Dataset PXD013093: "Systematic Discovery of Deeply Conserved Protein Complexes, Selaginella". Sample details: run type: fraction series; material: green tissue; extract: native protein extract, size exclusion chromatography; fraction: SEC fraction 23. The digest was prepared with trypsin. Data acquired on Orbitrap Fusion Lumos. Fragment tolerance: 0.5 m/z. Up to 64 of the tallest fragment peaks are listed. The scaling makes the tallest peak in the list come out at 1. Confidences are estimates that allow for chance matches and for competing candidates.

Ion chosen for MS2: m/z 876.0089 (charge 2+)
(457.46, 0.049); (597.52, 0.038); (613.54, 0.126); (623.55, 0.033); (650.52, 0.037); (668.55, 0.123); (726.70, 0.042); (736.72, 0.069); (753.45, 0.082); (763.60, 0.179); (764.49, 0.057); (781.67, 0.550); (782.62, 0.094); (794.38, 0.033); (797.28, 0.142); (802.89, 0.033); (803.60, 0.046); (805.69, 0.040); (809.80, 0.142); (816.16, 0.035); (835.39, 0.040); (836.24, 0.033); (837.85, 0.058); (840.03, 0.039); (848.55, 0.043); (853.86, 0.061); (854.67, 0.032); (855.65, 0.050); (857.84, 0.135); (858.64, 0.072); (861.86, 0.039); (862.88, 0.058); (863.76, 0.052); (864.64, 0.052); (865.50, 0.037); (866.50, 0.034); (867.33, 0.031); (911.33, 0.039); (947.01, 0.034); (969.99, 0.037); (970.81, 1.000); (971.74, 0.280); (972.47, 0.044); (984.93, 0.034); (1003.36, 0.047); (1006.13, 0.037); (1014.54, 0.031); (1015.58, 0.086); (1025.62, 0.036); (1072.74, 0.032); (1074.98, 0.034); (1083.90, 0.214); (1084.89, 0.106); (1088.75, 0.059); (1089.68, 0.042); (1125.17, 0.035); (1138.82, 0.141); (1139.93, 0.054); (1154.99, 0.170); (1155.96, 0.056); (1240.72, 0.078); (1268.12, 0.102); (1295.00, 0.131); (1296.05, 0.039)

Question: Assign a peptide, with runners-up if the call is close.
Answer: ASPEVLALPFIRPLLD (confidence 99%)

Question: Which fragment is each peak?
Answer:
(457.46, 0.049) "y4"; (597.52, 0.038) "b6"; (613.54, 0.126) "y5"; (623.55, 0.033) "?"; (650.52, 0.037) "b7-H2O"; (668.55, 0.123) "b7"; (726.70, 0.042) "y6"; (736.72, 0.069) "?"; (753.45, 0.082) "?"; (763.60, 0.179) "b8-H2O"; (764.49, 0.057) "b8-H2O+i"; (781.67, 0.550) "b8"; (782.62, 0.094) "b8+i"; (794.38, 0.033) "?"; (797.28, 0.142) "y14²⁺"; (802.89, 0.033) "?"; (803.60, 0.046) "?"; (805.69, 0.040) "?"; (809.80, 0.142) "b15²⁺"; (816.16, 0.035) "?"; (835.39, 0.040) "?"; (836.24, 0.033) "?"; (837.85, 0.058) "?"; (840.03, 0.039) "?"; (848.55, 0.043) "?"; (853.86, 0.061) "?"; (854.67, 0.032) "?"; (855.65, 0.050) "y7-H2O"; (857.84, 0.135) "?"; (858.64, 0.072) "?"; (861.86, 0.039) "?"; (862.88, 0.058) "?"; (863.76, 0.052) "?"; (864.64, 0.052) "?"; (865.50, 0.037) "?"; (866.50, 0.034) "?"; (867.33, 0.031) "?"; (911.33, 0.039) "?"; (947.01, 0.034) "?"; (969.99, 0.037) "?"; (970.81, 1.000) "y8"; (971.74, 0.280) "y8+i"; (972.47, 0.044) "?"; (984.93, 0.034) "?"; (1003.36, 0.047) "?"; (1006.13, 0.037) "?"; (1014.54, 0.031) "?"; (1015.58, 0.086) "?"; (1025.62, 0.036) "?"; (1072.74, 0.032) "?"; (1074.98, 0.034) "?"; (1083.90, 0.214) "y9"; (1084.89, 0.106) "y9+i"; (1088.75, 0.059) "?"; (1089.68, 0.042) "?"; (1125.17, 0.035) "?"; (1138.82, 0.141) "b11"; (1139.93, 0.054) "b11+i"; (1154.99, 0.170) "y10"; (1155.96, 0.056) "y10+i"; (1240.72, 0.078) "?"; (1268.12, 0.102) "y11"; (1295.00, 0.131) "b12"; (1296.05, 0.039) "b12+i"

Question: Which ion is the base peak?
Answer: m/z 970.81 is y8: the last 8 residues (PFIRPLLD), charge 1+.

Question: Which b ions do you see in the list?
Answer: b6, b7, b8, b11, b12 and b15.